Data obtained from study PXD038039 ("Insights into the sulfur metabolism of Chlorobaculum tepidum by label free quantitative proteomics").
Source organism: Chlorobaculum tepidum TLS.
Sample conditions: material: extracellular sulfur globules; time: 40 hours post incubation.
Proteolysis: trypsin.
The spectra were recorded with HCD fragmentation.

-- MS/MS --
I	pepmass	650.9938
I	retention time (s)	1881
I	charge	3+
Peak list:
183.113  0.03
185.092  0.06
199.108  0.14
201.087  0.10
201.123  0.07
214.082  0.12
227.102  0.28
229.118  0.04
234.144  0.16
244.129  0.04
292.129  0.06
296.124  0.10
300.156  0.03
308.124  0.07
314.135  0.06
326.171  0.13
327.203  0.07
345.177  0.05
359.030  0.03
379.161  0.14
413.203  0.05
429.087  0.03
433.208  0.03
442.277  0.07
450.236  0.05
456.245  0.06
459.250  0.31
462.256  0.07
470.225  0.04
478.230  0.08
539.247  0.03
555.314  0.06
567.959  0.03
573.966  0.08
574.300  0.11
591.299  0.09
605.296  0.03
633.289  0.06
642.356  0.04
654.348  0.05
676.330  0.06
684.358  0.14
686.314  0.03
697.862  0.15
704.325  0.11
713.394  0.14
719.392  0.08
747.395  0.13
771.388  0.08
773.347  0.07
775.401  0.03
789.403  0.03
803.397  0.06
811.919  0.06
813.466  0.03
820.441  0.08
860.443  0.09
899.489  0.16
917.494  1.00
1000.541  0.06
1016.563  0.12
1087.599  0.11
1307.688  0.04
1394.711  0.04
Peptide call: GSSPEVSGYAVPTKEVESK
Match confidence: firm, 99%
Elemental formula: C84H135N21O32; Theoretical neutral mass: 1949.9582 Da; Bonds covered: 13 of 18; Protein match: Bacteriochlorophyll c-binding protein (csmA, P0A314); Measured neutral mass: 1949.960 Da; Stretches of unproven order: G1-S3, G8-Y9, V16-E17, S18-K19
Ions assigned:
  234.144 y2
  462.256 y4
  591.299 y5
  719.392 y6
  820.441 y7
  917.494 y8
  459.250 y8 2+
  1016.563 y9
  1087.599 y10
  1307.688 y12
  654.348 y12 2+
  1394.711 y13
  697.862 y13 2+
  747.395 y14 2+
  811.919 y15 2+
  860.443 y16 2+
  573.966 y16 3+
  345.177 y3-H2O
  899.489 y8-H2O
  803.397 y15-NH3 2+
  214.082 b3-H2O
  539.247 b6-H2O
  185.092 int(SP)
  199.108 int(PT)
  201.123 int(EV-CO)
  227.102 int(PE)
  229.118 int(EV)
  244.129 int(VSG)
  292.129 int(GYA)
  296.124 int(SPE-H2O)
  308.124 int(SGY)
  314.135 int(SPE)
  326.171 int(PEV)
  327.203 int(PTK)
  379.161 int(SGYA)
  413.203 int(SPEV)
  456.245 int(PTKE)
  470.225 int(PEVSG)
  555.314 int(PTKEV)
  633.289 int(PEVSGY)
  684.358 int(PTKEVE)
  574.300 y16 3+ iso1
Looks chimeric with: AEVTSVAAEPAVR/2 at m/z 650.35, with b2 201.087, b3 300.156, y4 442.277, y6 642.356, y7 713.394, y10 1000.541